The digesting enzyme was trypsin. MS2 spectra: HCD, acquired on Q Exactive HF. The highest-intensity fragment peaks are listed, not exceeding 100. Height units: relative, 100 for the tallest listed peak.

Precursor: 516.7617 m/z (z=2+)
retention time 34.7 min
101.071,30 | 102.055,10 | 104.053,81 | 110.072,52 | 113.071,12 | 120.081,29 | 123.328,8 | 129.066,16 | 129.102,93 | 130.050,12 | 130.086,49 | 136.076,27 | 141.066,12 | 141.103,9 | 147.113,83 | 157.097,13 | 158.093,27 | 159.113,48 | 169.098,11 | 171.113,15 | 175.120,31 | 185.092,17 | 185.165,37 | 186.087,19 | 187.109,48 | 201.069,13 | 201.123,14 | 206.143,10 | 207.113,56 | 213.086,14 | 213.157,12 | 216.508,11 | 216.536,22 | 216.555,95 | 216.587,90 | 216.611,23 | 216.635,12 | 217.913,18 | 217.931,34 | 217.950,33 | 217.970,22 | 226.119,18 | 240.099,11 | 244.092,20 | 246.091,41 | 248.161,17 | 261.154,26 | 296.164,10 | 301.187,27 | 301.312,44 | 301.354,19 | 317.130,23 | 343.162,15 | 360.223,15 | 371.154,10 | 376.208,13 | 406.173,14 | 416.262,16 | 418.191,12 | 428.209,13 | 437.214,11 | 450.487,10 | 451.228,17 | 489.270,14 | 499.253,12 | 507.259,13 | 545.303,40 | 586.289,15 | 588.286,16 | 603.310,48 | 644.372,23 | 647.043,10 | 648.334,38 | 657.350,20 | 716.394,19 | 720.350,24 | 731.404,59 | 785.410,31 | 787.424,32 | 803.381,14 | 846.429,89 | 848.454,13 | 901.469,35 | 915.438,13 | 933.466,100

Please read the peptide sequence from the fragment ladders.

The precursor, m/z 516.7617 with charge state 2+, has neutral mass 1031.509 Da.

y-ion ladder, read starting at the C-terminus, from H2O plus a proton (19.018):
y1 147.113: +128.095 = K
y2 261.154: +114.041 = N
y3 360.223: +99.069 = V
y4 489.270: +129.047 = E
y5 603.310: +114.040 = N
y6 716.394: +113.084 = L/I
y7 787.424: +71.030 = A
y8 901.469: +114.045 = N
From the last y ion up to MH+: 131.05 = M

b ladder as read from the N-terminus, with a proton (1.007) as the base:
b2 246.091: +245.084 = tentatively M + N, order unknown
b3 317.130: +71.039 = A

With a calculated mass of 1031.507 Da, MNALNEVNK is the matched peptide. Note that the steps do not separate L from I.

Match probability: 0.99
Interpreted peaks: imm. E at 102.055; imm. M at 104.053; y1-H2O at 129.102; y1-NH3 at 130.086; y1 at 147.113; b2 at 246.091; y2 at 261.154; b3 at 317.130; int(NEV) at 343.162; y3 at 360.223; y4 at 489.270; y5-NH3 at 586.289; y5 at 603.310; y6 at 716.394; y7 at 787.424; y8 at 901.469